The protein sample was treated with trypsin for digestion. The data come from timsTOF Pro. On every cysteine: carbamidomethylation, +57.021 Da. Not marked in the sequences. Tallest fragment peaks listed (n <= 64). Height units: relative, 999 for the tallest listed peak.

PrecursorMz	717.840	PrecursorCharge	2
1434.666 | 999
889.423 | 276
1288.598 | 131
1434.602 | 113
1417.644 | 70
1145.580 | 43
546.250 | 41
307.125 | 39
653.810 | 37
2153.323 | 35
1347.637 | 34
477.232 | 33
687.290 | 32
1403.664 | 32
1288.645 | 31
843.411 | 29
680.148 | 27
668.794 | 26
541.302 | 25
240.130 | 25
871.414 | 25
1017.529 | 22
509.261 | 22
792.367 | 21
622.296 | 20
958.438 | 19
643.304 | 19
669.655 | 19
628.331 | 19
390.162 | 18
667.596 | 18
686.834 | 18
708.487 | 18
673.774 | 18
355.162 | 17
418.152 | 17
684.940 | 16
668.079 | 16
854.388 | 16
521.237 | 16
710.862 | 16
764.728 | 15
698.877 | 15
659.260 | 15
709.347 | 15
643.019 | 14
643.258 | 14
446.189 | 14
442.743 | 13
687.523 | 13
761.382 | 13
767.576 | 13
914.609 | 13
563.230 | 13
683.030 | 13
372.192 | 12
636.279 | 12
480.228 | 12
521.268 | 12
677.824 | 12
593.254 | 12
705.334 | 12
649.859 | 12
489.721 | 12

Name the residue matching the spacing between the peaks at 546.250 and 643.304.
The observed gap, 97.054, agrees with the residue mass of proline (P), 97.053.

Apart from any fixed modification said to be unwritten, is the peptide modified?
Modifications to report: none.

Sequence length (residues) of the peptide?
13 residues long.

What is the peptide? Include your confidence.
SSDQKPSLDKSDQ, 99%

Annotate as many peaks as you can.
477.23 y4 | 705.33 y6 | 792.37 y7 | 889.42 y8 | 1017.53 y9 | 509.26 y9(2+) | 1145.58 y10 | 1347.64 y12 | 418.15 b4 | 546.25 b5 | 643.30 b6 | 843.41 b8 | 958.44 b9 | 1288.60 b12 | 871.41 y8-H2O | 622.30 y11-NH3(2+) | 636.28 b12-NH3(2+) | 390.16 a4 | 1434.67 prec | 446.19 int. DKSD | 628.33 int. PSLDKS

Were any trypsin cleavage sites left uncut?
missed=1; after K10.

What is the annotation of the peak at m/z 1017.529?
The peak at m/z 1017.529 is assigned to y9, which represents the last 9 residues (KPSLDKSDQ), charge 1+.